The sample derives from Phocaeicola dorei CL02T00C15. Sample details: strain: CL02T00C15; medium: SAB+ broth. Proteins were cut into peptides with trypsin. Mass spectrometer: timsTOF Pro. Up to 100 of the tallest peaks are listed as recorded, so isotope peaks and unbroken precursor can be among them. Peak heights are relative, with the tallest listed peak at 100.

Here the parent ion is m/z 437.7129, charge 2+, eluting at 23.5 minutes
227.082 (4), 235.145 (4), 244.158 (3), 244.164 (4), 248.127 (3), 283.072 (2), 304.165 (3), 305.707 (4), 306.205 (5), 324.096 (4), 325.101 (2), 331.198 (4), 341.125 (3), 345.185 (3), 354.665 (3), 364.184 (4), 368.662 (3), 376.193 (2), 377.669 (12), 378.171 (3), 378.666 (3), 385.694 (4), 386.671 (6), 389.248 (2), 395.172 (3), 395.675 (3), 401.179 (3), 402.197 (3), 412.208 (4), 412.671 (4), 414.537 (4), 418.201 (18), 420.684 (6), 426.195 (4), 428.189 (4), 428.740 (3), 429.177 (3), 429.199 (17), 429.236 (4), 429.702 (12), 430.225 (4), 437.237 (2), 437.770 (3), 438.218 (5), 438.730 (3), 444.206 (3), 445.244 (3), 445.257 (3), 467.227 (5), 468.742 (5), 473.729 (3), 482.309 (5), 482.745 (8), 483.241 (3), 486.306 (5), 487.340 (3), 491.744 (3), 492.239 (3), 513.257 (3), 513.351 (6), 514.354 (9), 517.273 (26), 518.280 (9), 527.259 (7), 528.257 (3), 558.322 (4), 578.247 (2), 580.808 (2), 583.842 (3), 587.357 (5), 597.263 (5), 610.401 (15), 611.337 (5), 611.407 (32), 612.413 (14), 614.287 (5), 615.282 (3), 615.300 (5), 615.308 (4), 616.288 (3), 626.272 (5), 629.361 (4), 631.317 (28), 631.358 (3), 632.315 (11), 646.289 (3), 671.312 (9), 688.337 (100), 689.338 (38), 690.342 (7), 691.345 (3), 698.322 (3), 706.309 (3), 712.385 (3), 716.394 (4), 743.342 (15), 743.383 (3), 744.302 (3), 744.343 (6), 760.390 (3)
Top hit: WGNVNER
Assignment confidence: very high, 99%
Competing matches: none close
Modifications: none; Monoisotopic mass: 873.4093 Da; Measured neutral mass: 873.411 Da; Stretches of unproven order: E6-R7
Fragment matches:
| m/z | ion |
|---|---|
| 304.165 | y2 |
| 418.201 | y3 |
| 517.273 | y4 |
| 631.317 | y5 |
| 688.337 | y6 |
| 401.179 | y3-NH3 |
| 614.287 | y5-NH3 |
| 671.312 | y6-NH3 |
| 341.125 | b3-NH3 |
| 429.199 | parent-NH3²⁺ |
| 429.702 | parent-NH3²⁺ M+1 |
| 518.280 | y4 M+1 |
| 632.315 | y5 M+1 |
| 689.338 | y6 M+1 |
| 690.342 | y6 M+2 |
| 691.345 | y6 M+3 |